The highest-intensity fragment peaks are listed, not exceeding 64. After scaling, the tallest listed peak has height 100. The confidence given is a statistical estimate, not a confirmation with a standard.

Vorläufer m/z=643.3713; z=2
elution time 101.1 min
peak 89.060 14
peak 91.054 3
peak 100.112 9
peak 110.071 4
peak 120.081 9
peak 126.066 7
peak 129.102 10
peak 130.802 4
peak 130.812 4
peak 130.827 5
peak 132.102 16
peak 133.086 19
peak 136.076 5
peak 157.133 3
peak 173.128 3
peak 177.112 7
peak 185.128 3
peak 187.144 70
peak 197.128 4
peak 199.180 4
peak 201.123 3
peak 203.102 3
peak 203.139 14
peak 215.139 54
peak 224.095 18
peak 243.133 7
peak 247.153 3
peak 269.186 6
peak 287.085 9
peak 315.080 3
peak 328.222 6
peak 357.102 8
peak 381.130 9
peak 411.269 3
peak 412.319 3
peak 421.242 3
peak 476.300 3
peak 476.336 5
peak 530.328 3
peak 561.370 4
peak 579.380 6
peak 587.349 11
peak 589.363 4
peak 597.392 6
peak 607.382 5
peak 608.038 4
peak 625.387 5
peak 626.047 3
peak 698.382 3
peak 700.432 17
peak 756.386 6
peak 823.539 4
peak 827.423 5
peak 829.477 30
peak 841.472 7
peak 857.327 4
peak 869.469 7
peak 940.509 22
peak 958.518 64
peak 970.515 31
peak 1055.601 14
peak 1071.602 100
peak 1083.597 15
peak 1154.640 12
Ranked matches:
1. TLLEEIRDLAL (prob. 99%)
Mods: none
Bonds covered: 8 of 10
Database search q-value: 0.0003
From protein: DIS3-like exonuclease 1 (DIS3L, Q8TF46)
Location: 1035-1045
Neutral mass: 1284.728 Da
Peak annotations: y1 132.10 | y2-H2O 185.13 | a2 187.14 | b2-H2O 197.13 | y2 203.14 | b2 215.14 | int. LE 243.13 | b3 328.22 | y5 587.35 | y6 700.43 | y7 829.48 | y8-H2O 940.51 | y8 958.52 | b8 970.52 | a9 1055.60 | y9 1071.60 | b9 1083.60 | b10 1154.64

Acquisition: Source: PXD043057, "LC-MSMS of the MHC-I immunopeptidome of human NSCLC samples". Organism: Homo sapiens. Recorded for this sample: material: lung tumor tissue; clinical group: non-small cell lung carcinoma; extract: MHC class I immunoprecipitation (W6/32), eluted peptides. Protease treatment was omitted before the peptides were measured. Mass spectrometer: orbitrap.